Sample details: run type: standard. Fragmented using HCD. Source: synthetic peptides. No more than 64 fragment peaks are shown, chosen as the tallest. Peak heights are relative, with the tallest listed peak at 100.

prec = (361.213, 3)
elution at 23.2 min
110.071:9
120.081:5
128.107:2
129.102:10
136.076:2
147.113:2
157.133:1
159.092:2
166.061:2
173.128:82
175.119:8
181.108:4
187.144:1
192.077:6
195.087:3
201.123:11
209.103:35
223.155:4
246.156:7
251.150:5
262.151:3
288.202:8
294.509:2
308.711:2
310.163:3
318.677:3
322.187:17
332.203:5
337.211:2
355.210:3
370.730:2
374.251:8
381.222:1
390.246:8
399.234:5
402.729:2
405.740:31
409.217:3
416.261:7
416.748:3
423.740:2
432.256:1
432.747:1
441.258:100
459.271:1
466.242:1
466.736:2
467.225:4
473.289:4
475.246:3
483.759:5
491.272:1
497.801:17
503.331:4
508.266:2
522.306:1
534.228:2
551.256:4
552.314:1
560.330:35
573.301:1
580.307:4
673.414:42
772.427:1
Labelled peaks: {"y1+": 175.12, "y2+": 246.16, "y3+": 374.25, "y4+": 560.33, "y5+": 673.41, "y5++": 337.21, "y6++": 405.74, "y7++": 441.26, "y7+++": 294.51, "y8++": 497.80, "y8+++": 332.20, "b2+": 201.12, "b4+": 409.22, "b5+": 522.31, "y7-NH3++": 432.75, "a2+": 173.13, "a4+": 381.22, "precursor-H2O+++": 355.21, "internal-AH-CO": 181.11, "internal-AH": 209.10, "internal-HI-CO": 223.16, "internal-HI": 251.15, "internal-LAH": 322.19, "internal-AHIW": 508.27, "imm H": 110.07, "imm W": 159.09}
Leading candidate: SLAHIWKAR
P(correct): 0.99
Molecular formula: C50H80N16O11 | Monoisotopic mass: 1080.6192 Da | Explained intensity: 78% | Bond coverage: 8 of 8 | Observed mass: 1080.617 Da | Order not fixed by the main ion series: none